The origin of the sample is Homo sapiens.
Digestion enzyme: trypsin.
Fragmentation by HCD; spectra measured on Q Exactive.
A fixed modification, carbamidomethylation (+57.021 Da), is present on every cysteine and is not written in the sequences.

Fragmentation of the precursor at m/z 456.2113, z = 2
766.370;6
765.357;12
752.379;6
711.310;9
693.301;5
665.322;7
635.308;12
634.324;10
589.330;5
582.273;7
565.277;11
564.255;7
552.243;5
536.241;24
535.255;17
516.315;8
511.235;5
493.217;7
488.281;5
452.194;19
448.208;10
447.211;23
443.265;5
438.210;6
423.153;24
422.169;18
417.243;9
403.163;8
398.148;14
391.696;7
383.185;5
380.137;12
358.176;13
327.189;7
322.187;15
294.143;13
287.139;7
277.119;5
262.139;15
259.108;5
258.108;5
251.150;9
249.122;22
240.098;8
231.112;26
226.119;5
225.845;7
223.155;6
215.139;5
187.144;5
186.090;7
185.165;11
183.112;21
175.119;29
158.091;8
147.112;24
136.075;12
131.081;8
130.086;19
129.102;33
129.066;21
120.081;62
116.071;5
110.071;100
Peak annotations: y3 423.153; y4 536.241; y5 635.308; b2 277.119; b6 765.357; y1-H2O 129.066; b2-H2O 259.108; b3-H2O 358.176; a2 249.122; p-H2O²⁺ 447.211; immonium F 120.081
Peptide call: EFVLEM[Oxidation]Q 55%; else another sequence or form 45%
Observed mass: 910.408 Da